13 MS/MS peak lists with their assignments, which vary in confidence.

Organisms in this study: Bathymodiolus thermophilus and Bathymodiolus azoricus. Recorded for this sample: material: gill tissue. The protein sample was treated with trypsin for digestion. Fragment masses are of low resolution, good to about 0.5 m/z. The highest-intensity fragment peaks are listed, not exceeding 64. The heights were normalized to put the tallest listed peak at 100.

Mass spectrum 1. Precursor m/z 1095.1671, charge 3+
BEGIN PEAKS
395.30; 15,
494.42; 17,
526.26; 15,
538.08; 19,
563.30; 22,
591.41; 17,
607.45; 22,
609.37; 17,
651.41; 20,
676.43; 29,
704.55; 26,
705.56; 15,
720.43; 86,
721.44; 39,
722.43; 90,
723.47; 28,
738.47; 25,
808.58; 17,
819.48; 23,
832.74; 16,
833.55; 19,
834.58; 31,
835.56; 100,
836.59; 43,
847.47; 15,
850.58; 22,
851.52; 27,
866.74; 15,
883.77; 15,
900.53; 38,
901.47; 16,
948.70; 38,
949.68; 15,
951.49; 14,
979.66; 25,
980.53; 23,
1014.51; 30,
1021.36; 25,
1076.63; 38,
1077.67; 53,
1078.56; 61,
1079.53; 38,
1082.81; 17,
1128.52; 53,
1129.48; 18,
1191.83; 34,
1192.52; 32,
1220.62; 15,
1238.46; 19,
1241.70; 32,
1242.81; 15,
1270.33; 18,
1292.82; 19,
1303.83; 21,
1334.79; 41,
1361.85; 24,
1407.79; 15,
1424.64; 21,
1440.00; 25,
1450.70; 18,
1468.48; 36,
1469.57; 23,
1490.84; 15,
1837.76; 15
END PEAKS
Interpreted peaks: y7+ = 900.53, y8+ +N = 1014.51, y9+ +N = 1128.52, y10+ +L = 1241.70, y14++ = 808.58, y22++ = 1303.83, b12+ = 1424.64, b14++ +GW = 834.58, b16+ +VA = 1837.76, b18++ +GF = 1021.36, b21++ +LNN = 1191.83, b24++ +PEI = 1361.85, b26++ +EE = 1490.84, y9+ M+1 = 1129.48, y10+ M+1 = 1242.81
Proposed peptides:
- MEEMGVNDNYIQGWVAGFLNNPEIEEQR via the M+1 peak (prob. 0.90)
Formula: C142H212N38O48S2
Theoretical neutral mass: 3281.4758 Da
Order not fixed by the main ion series: M1-V6, N7-Q12, G13-W14, V15-A16, G17-F18, P22-I24, Q27-R28

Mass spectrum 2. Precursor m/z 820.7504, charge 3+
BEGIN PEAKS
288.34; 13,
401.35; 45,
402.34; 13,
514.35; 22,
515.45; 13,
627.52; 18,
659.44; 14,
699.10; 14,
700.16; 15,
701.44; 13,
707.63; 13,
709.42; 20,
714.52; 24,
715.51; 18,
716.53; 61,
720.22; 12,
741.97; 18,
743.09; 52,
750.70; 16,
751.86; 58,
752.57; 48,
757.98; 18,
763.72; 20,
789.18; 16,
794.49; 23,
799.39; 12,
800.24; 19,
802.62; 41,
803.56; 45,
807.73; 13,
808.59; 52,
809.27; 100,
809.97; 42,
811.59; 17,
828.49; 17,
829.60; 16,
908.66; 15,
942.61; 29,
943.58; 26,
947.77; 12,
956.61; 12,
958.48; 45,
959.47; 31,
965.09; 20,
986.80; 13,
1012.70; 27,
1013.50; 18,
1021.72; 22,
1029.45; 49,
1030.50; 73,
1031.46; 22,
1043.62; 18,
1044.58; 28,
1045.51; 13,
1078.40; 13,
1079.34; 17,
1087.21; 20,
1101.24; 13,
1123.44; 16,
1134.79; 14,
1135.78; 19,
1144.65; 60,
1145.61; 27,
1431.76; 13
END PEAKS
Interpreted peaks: y2+ +IR = 288.34, y3+ +I = 401.35, y4+ +I = 514.35, y5+ +L = 627.52, y6+ +S = 714.52, y8+ +NN[+0.9840] = 943.58, y9+ +T = 1044.58, y10+ +T = 1145.61, y12++ +GD = 659.44, y13+ +N = 1431.76, y13++ = 716.53, y14++ +A = 751.86, y15++ +I = 808.59, y18++ +KNN = 986.80, y20++ +ND = 1101.24, y21++ +S = 1144.65, y21+++ = 763.72, b9+ = 958.48, b10+ +A = 1029.45, b20++ = 1030.50, b21++ +I = 1087.21, y14-H2O++ = 743.09, y15-H2O++ = 799.39, b19-H2O++ = 965.09, b20-H2O++ = 1021.72, b22-H2O++ = 1134.79, y3+ M+1 = 402.34, b9+ M+1 = 959.47, y9+ M+1 = 1045.51
Proposed peptides:
- ATSNDKNNIANGDTTNN[+0.9840]SLIIIR (prob. 0.40)
- ATSNDKNNIANGDTTN[+0.9840]NSLIIIR (prob. 0.35)
- ATSNDKNNIAN[+0.9840]GDTTNNSLIIIR (prob. 0.20)
These differ only in where the modification sits.

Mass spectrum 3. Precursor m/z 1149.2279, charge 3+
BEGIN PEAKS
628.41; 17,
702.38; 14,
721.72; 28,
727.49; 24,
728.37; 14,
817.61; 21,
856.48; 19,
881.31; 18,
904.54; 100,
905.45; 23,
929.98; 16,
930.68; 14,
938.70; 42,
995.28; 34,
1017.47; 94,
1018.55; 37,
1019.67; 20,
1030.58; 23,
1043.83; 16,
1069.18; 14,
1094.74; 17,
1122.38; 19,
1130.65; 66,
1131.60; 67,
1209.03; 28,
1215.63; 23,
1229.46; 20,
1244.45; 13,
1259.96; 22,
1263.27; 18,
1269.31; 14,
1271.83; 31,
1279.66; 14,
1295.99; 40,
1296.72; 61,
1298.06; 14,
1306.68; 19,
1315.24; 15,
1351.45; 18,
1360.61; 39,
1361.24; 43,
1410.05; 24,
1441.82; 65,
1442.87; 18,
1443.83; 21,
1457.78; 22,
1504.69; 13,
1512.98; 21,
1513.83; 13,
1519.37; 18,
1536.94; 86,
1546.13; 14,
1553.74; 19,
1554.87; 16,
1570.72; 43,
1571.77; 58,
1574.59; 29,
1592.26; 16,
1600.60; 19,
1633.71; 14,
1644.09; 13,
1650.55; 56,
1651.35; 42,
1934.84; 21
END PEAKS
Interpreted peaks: y7+ = 702.38, y8+ +D = 817.61, y9+ +S = 904.54, y10+ +I = 1017.47, y11+ +I = 1130.65, y14+ +PTL = 1441.82, y14++ = 721.72, y15+ +A = 1512.98, y17++ +TM[+15.9949] = 881.31, y18++ +D = 938.70, y19++ +I = 995.28, y21++ +QA = 1094.74, y23++ +NN = 1209.03, y25++ +SS = 1295.99, y26++ +E = 1360.61, y27++ +V = 1410.05, b7+ = 628.41, b8+ +V = 727.49, b9+ +E = 856.48, b15+ = 1457.78, b16+ +I = 1570.72, b25++ = 1271.83, b26++ +S = 1315.24, b30++ = 1536.94, b33++ +GAV = 1650.55, b16-NH3+ = 1553.74, b11+ or y20++ = 1030.58, b8+ M+1 = 728.37, y9+ M+1 = 905.45, y10+ M+1 = 1018.55, y14+ M+1 = 1442.87, y15+ M+1 = 1513.83, b16-NH3+ M+1 = 1554.87
Proposed peptides:
- DLAGN[+0.9840]GVVESSNNQAIDTM[+15.9949]APTLIISDDNVGAVK (prob. 0.60)
- DLAGNGVVESSNN[+0.9840]QAIDTM[+15.9949]APTLIISDDNVGAVK (prob. 0.10)
- DLAGNGVVESSN[+0.9840]NQAIDTM[+15.9949]APTLIISDDNVGAVK (prob. 0.10)
- something else (prob. 0.20)
These differ only in where the modification sits.

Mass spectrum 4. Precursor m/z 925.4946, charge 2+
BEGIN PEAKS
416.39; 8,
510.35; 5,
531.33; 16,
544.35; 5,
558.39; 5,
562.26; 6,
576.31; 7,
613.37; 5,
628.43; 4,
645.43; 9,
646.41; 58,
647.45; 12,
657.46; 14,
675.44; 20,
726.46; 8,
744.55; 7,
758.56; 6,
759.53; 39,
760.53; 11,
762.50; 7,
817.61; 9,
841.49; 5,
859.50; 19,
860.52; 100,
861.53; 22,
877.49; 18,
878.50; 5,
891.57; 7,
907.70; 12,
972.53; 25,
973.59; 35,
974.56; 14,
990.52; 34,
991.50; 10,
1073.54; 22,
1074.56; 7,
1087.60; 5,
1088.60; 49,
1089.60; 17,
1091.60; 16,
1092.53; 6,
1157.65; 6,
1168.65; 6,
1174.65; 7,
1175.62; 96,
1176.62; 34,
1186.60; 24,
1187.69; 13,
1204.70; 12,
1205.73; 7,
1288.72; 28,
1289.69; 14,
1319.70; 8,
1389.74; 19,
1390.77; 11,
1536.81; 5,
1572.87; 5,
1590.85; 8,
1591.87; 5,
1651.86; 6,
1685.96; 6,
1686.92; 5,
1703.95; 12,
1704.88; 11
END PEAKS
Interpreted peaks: y4+ = 416.39, y5+ +N[+0.9840] = 531.33, y6+ +D = 646.41, y7+ +I = 759.53, y8+ +T = 860.52, y9+ +I = 973.59, y10+ +D = 1088.60, y11+ +S = 1175.62, y12+ +L = 1288.72, y13+ +T = 1389.74, y14+ +F = 1536.81, y15+ +D = 1651.86, b5+ = 562.26, b6+ +L = 675.44, b7+ +S = 762.50, b8+ +D = 877.49, b9+ +I = 990.52, b10+ +T = 1091.60, b11+ +I = 1204.70, b12+ +D = 1319.70, b15+ +N[+0.9840]GV = 1590.85, b16+ +I = 1703.95, y6-H2O+ = 628.43, y11-H2O+ = 1157.65, y15-H2O++ = 817.61, b5-H2O+ = 544.35, b6-H2O+ = 657.46, b7-H2O+ = 744.55, b8-H2O+ = 859.50, b9-H2O+ = 972.53, b10-H2O+ = 1073.54, b11-H2O+ = 1186.60, b15-H2O+ = 1572.87, b16-H2O+ = 1685.96, y7+ M+1 = 760.53, y8+ M+1 = 861.53, b8+ M+1 = 878.50, y9+ M+1 = 974.56, b9+ M+1 = 991.50, y10+ M+1 = 1089.60, b10+ M+1 = 1092.53, y11+ M+1 = 1176.62, b11-H2O+ M+1 = 1187.69, b11+ M+1 = 1205.73, y12+ M+1 = 1289.69, y13+ M+1 = 1390.77, b15+ M+1 = 1591.87, b16+ M+1 = 1704.88
Proposed peptides:
- VVDFTLSDITIDN[+0.9840]GVIK (prob. 0.95)
Formula: C83H136N18O29
Theoretical neutral mass: 1848.9721 Da
Order not fixed by the main ion series: G14-V15

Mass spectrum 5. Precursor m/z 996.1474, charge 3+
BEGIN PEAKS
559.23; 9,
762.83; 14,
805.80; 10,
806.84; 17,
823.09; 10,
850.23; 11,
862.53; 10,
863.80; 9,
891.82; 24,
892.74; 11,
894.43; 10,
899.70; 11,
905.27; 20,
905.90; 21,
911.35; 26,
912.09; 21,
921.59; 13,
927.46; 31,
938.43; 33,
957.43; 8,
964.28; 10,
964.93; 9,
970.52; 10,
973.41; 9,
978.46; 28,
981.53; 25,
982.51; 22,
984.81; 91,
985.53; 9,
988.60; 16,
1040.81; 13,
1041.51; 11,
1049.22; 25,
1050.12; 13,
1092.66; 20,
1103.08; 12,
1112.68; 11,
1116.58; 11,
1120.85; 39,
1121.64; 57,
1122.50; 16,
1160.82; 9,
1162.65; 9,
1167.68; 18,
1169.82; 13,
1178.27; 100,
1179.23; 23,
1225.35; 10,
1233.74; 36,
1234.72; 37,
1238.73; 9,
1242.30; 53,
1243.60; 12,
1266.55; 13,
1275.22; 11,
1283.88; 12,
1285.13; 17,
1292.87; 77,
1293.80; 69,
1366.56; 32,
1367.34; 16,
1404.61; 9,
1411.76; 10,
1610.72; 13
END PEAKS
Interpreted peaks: y10+ = 988.60, y11+ +K = 1116.58, y14++ +FFN = 762.83, y18++ = 927.46, y19++ +N[+0.9840] = 984.81, y20++ +Q = 1049.22, y21++ +S = 1092.66, y22++ +G = 1120.85, y23++ +N = 1178.27, y24++ +Q = 1242.30, y25++ +T = 1292.87, y26++ +F = 1366.56, y26+++ = 911.35, b16++ = 805.80, y10-H2O+ = 970.52, b28-H2O++ = 1411.76
Proposed peptides:
- VGVFTQNGSQN[+0.9840]ASGNFFNKPSTNVNASAK (prob. 0.40)
- VGVFTQNGSQNASGN[+0.9840]FFNKPSTNVNASAK (prob. 0.25)
- VGVFTQNGSQ[+0.9840]NASGNFFNKPSTNVNASAK (prob. 0.10)
- VGVFTQN[+0.9840]GSQNASGNFFNKPSTNVNASAK (prob. 0.05)
- something else (prob. 0.20)
These differ only in where the modification sits.

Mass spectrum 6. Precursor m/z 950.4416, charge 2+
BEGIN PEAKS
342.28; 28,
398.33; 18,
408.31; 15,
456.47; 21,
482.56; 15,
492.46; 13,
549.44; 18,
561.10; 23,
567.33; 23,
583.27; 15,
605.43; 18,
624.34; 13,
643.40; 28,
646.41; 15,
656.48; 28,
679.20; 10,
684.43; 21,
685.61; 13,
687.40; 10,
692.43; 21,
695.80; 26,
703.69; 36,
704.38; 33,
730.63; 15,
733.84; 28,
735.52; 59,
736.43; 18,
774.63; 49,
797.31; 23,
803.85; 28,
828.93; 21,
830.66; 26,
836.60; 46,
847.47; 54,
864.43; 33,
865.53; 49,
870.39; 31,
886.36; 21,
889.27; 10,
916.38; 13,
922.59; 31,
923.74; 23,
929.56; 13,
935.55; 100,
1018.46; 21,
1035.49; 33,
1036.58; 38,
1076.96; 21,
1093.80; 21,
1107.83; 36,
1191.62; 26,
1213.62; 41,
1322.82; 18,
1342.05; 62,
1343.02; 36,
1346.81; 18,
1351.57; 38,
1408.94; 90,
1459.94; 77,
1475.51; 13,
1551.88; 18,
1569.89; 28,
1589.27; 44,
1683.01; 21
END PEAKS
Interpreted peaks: y8+ = 935.55, y9+ +T = 1036.58, y13+ = 1408.94, y15++ +TF = 828.93, b7+ = 692.43, y7-NH3+ = 847.47, y11-NH3+ = 1191.62, b11-H2O+ = 1018.46, b9+ or y7+ = 864.43
Proposed peptides:
- DGATFSLDGTADNNNLFK (prob. 0.65)
- something else (prob. 0.35)

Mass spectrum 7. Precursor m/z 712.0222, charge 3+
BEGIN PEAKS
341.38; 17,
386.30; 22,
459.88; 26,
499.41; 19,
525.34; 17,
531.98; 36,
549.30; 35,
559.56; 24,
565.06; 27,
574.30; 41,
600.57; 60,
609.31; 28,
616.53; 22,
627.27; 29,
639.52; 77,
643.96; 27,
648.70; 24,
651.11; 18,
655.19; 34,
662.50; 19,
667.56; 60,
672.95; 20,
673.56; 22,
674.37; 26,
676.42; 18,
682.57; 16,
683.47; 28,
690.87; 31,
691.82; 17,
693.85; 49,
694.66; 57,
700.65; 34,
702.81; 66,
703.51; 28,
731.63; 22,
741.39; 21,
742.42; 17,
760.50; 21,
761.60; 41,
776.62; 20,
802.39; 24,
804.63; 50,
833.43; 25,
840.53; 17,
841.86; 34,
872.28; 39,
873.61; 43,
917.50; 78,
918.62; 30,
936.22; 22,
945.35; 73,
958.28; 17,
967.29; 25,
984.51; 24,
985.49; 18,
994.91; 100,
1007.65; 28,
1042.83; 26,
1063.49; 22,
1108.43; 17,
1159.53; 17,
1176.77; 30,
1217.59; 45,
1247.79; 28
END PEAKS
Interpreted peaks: y7+ = 804.63, y8+ +I = 917.50, y10++ +TV = 559.56, b4+ = 386.30, b5+ +I = 499.41, b12+ = 1217.59, b12++ = 609.31, b18++ = 945.35, b19++ +V = 994.91, b12-H2O++ = 600.57, y8+ M+1 = 918.62
Proposed peptides:
- TVNAIDSSNN[+0.9840]TVIEDSNLVK (prob. 0.45)
- TVNAIDSSN[+0.9840]NTVIEDSNLVK (prob. 0.35)
- TVN[+0.9840]AIDSSNNTVIEDSNLVK (prob. 0.05)
- something else (prob. 0.15)
These differ only in where the modification sits.

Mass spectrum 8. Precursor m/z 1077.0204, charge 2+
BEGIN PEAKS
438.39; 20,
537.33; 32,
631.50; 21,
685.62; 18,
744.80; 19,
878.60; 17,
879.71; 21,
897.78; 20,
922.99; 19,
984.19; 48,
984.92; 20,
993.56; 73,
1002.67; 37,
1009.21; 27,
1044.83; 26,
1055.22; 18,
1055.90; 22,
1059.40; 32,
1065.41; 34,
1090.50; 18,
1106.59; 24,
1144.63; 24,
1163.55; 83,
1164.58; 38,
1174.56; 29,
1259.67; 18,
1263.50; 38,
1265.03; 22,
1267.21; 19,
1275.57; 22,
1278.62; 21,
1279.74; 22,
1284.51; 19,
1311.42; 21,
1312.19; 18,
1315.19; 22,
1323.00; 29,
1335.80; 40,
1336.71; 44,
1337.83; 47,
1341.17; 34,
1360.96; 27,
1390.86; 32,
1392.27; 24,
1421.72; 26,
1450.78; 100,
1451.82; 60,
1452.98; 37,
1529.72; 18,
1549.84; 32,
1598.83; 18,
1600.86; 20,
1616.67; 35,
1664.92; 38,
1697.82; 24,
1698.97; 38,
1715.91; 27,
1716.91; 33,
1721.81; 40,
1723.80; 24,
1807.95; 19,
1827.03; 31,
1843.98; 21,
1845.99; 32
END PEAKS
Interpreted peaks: y4+ = 438.39, y5+ +V = 537.33, y8+ +DLI = 878.60, y9+ +D = 993.56, y10+ +L = 1106.59, y11+ +G = 1163.55, y12+ +D = 1278.62, y13+ +G = 1335.80, y14+ +N[+0.9840] = 1450.78, y15+ +V = 1549.84, y16+ +D = 1664.92, y17+ +G = 1721.81, y20++ +SSA = 984.19, b14+ = 1275.57, b17+ +DLI = 1616.67, b18+ +V = 1715.91, b20+ +GA = 1843.98, b17-H2O+ = 1598.83, b18-H2O+ = 1697.82, y11+ M+1 = 1164.58, y14+ M+1 = 1451.82, b18+ M+1 = 1716.91
Proposed peptides:
- SVSSAGDVN[+0.9840]GDGLDDLIVGAYK (prob. 0.90)
Formula: C91H145N23O37
Theoretical neutral mass: 2152.0172 Da
Order not fixed by the main ion series: S1-V2, S3-A5, D15-I17, G19-A20, Y21-K22

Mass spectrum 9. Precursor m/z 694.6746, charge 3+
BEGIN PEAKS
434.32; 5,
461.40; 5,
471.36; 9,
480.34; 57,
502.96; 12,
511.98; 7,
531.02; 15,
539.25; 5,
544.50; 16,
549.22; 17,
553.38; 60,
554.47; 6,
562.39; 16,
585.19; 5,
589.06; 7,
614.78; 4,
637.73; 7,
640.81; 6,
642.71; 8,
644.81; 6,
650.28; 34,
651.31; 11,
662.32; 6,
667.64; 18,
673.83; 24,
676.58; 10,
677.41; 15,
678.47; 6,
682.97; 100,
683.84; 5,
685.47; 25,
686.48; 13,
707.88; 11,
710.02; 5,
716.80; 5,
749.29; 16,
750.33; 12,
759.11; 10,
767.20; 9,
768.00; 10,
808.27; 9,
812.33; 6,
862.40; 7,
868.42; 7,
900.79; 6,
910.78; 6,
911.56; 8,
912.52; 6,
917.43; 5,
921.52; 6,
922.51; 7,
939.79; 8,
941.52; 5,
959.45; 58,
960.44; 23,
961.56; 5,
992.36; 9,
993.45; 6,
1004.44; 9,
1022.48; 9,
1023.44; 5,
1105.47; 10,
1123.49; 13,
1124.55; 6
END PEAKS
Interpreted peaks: y5+ = 549.22, y6+ +T = 650.28, y7+ +V = 749.29, y8+ +I = 862.40, y9+ +P = 959.45, y9++ = 480.34, y10++ +T = 531.02, y12++ +LT = 637.73, b8+ = 808.27, b9+ +L = 921.52, b10+ +T = 1022.48, b11+ +T = 1123.49, b11++ = 562.39, b13++ +PI = 667.64, b14++ +V = 716.80, y9-H2O+ = 941.52, b10-H2O+ = 1004.44, b10-H2O++ = 502.96, b11-H2O+ = 1105.47, b11-H2O++ = 553.38, b14-H2O++ = 707.88, y6+ M+1 = 651.31, y9+ M+1 = 960.44, b10+ M+1 = 1023.44, b11+ M+1 = 1124.55
Proposed peptides:
- DNVGHDAVLTTPIVTDN[+0.9840]GSR (prob. 0.95)
Formula: C86H140N26O34
Theoretical neutral mass: 2081.0025 Da
Order not fixed by the main ion series: D1-V8, D16-R20

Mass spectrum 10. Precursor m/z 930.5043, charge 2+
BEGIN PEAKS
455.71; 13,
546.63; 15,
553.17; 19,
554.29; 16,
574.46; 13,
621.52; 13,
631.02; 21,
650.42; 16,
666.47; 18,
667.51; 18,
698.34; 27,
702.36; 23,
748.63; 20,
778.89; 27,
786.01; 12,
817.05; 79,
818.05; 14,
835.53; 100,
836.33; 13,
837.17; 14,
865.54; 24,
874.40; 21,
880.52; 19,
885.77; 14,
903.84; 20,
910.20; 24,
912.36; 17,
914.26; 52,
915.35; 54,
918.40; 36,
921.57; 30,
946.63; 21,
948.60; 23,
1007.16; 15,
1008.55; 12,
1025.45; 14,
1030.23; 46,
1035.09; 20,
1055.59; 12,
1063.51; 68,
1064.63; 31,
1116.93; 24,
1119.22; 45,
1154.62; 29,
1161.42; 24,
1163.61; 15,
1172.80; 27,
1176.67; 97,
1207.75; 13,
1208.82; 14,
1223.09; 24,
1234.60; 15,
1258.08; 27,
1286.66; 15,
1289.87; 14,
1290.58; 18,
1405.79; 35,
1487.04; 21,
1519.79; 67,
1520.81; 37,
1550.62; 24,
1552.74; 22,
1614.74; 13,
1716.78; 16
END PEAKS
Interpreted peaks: y5+ = 574.46, y7+ +SS = 748.63, y8+ +S = 835.53, y9+ +I = 948.60, y10+ +D = 1063.51, y11+ +L = 1176.67, y12+ +L = 1289.87, y14+ +N[+0.9840]D = 1519.79, y15++ +L = 817.05, b8+ = 912.36, b9+ +I = 1025.45, b12+ +SSS = 1286.66, b5-H2O+ = 553.17, b6-H2O+ = 666.47, b6-NH3+ = 667.51, b9-NH3+ = 1008.55, parent-H2O++ = 921.57, y10+ M+1 = 1064.63, y14+ M+1 = 1520.81
Proposed peptides:
- LNLN[+0.9840]DLLDISSSTNVLK (prob. 0.80)
- something else (prob. 0.20)

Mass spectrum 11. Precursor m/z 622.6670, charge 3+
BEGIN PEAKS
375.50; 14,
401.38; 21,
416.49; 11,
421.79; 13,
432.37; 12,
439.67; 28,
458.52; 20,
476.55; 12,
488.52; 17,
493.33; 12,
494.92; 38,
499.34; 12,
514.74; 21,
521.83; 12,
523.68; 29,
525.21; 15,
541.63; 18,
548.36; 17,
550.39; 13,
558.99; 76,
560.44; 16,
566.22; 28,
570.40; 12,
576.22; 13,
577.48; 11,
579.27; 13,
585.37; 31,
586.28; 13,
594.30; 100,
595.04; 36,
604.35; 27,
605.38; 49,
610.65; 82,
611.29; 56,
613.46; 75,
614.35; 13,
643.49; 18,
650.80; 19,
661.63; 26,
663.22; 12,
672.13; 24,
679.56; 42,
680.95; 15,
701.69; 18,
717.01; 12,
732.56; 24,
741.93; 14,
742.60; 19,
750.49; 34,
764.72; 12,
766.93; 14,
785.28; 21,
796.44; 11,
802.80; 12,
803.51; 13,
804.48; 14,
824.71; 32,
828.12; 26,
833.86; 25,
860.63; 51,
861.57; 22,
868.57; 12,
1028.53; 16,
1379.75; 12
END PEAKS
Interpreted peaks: y3+ +IDK = 375.50, y4+ +I = 488.52, y9++ = 494.92, y10++ +G = 523.68, y11++ +A = 558.99, y12++ +A = 594.30, y14++ +TI = 701.69, y16++ +TY = 833.86, b5+ = 566.22, b6+ +I = 679.56, b7+ +A = 750.49, y5-NH3+ = 570.40, y16-H2O++ = 824.71, b5-H2O+ = 548.36, b7-H2O+ = 732.56, b14-H2O++ = 680.95, y8+ or b17++ = 860.63
Proposed peptides:
- SLTYTIAAGQN[+0.9840]GTVIIDK (prob. 0.90)
Formula: C82H136N20O29
Theoretical neutral mass: 1864.9782 Da
Order not fixed by the main ion series: S1-L2, T3-Y4, Q10-V14, I16-K18

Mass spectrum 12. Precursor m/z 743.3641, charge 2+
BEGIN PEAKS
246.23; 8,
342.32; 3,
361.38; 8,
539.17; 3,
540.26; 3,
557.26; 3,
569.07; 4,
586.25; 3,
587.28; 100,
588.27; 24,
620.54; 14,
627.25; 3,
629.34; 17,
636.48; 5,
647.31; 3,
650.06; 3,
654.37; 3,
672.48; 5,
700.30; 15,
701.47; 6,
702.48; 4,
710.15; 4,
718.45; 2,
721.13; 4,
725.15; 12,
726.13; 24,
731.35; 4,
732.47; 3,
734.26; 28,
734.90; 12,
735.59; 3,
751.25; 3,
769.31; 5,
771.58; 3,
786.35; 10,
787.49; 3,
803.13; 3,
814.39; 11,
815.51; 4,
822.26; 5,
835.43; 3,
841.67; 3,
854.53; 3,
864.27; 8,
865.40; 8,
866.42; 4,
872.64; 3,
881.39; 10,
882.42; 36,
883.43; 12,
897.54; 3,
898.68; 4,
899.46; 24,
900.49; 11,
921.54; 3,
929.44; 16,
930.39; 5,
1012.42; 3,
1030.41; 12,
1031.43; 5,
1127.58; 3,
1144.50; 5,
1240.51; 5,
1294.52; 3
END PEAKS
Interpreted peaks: y2+ +AR = 246.23, y5+ +PEN[+0.9840] = 587.28, y6+ +L = 700.30, y7+ +N = 814.39, y8+ +D = 929.44, y9+ +T = 1030.41, y10+ +N = 1144.50, y11++ +L = 629.34, b5+ = 557.26, b7+ +DN = 786.35, b8+ +L = 899.46, y9-H2O+ = 1012.42, y10-NH3+ = 1127.58, y11-H2O++ = 620.54, b5-NH3+ = 540.26, b6-H2O+ = 654.37, b7-NH3+ = 769.31, b8-H2O+ = 881.39, b8-NH3+ = 882.42, b12-NH3+ = 1294.52, parent-H2O++ = 734.26, y5+ M+1 = 588.27, y6+ M+1 = 701.47, b7+ M+1 = 787.49, y7+ M+1 = 815.51, b8-NH3+ M+1 = 883.43, b8+ M+1 = 900.49, y8+ M+1 = 930.39, y9+ M+1 = 1031.43
Proposed peptides:
- IDLNTDNLPEN[+0.9840]AR (prob. 0.98)
Formula: C61H100N18O25
Theoretical neutral mass: 1484.7107 Da
Order not fixed by the main ion series: I1-D2, P9-N11, A12-R13

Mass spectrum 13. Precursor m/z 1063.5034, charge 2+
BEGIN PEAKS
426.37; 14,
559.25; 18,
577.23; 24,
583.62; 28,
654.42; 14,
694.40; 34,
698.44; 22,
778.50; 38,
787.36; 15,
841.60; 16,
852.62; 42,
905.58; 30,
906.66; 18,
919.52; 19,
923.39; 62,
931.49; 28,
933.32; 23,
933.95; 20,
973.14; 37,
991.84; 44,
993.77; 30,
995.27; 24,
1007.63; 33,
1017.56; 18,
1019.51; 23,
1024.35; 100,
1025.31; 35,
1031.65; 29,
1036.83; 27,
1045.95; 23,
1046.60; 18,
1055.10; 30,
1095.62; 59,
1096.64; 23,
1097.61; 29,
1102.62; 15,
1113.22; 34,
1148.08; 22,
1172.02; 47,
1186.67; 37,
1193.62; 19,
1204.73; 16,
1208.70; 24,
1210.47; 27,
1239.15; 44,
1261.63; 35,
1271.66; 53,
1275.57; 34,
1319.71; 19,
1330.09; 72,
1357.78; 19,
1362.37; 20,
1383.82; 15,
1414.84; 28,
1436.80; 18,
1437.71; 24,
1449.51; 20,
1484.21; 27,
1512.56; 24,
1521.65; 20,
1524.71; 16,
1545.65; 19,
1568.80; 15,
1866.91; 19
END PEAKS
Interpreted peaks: y7+ = 694.40, y9+ +TG = 852.62, y10+ +A = 923.39, y11+ +T = 1024.35, y12+ +A = 1095.62, y13+ +I = 1208.70, y14++ +V = 654.42, y15+ +E = 1436.80, b6+ = 559.25, b10+ = 1031.65, b11+ +A = 1102.62, b14-H2O+ = 1357.78, b15-H2O+ = 1414.84, y11+ M+1 = 1025.31, y12+ M+1 = 1096.64
Proposed peptides:
- IDSSGVMEVIATATGN[+0.9840]GSSSNK (prob. 0.55)
- IDSSGVMEVIATATGNGSSSN[+0.9840]K (prob. 0.10)
- something else (prob. 0.35)
These differ only in where the modification sits.